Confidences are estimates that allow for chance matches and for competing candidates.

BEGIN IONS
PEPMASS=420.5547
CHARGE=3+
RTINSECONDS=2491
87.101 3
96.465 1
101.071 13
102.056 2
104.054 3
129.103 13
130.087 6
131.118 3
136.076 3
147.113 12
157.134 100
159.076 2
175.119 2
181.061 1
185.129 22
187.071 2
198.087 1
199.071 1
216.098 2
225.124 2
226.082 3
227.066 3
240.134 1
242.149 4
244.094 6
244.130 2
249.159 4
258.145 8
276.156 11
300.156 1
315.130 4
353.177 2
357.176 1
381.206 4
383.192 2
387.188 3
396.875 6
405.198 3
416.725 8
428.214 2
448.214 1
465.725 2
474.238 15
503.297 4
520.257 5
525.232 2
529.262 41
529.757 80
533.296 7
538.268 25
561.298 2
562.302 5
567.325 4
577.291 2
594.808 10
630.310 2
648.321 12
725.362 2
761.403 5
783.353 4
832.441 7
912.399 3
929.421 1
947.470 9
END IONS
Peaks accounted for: y1 (147.113), y2 (276.156), y3 (405.198), y4 (533.296), y5 (648.321), y6 (761.403), y6²⁺ (381.206), y7 (832.441), y7²⁺ (416.725), y8 (947.470), y8²⁺ (474.238), y9²⁺ (538.268), y10²⁺ (594.808), y10³⁺ (396.875), b2 (185.129), b4 (428.214), y1-H2O (129.103), y1-NH3 (130.087), y2-H2O (258.145), y3-H2O (387.188), y5-H2O (630.310), y8-NH3²⁺ (465.725), y9-H2O²⁺ (529.262), y9-NH3²⁺ (529.757), a2 (157.134), internal DA-CO (159.076), internal DA (187.071), internal QD-CO (216.098), internal LQ (242.149), internal QD (244.094), internal DK (244.130), internal DAL (300.156), internal QDA (315.130), internal LQD (357.176), Imm-Q (101.071), Imm-E (102.056)
Best hit: ALQDALDKEEK
Reliability: near certain, 99%
Not ruled out: none
Modified residues: none
Calculated monoisotopic mass: 1258.6405 Da
Precursor error: +1.4 ppm
Backbone bonds with an ion: 10 of 10
From protein: Unc-54 (WBGene00117763, A0A2A6B7G8)
Organism: Pristionchus pacificus
Stretches of unproven order: none

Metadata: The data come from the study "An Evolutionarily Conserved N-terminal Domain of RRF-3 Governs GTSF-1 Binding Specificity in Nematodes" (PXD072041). Species in the dataset: Caenorhabditis briggsae and Pristionchus pacificus. Recorded for this sample: material: whole animals (gravid adults); genotype: wild type; treatment: IgG control (rabbit IgG); time: adult; extract: immunoprecipitation. Proteins were digested with trypsin. Data were collected with HCD fragmentation on Q Exactive Plus.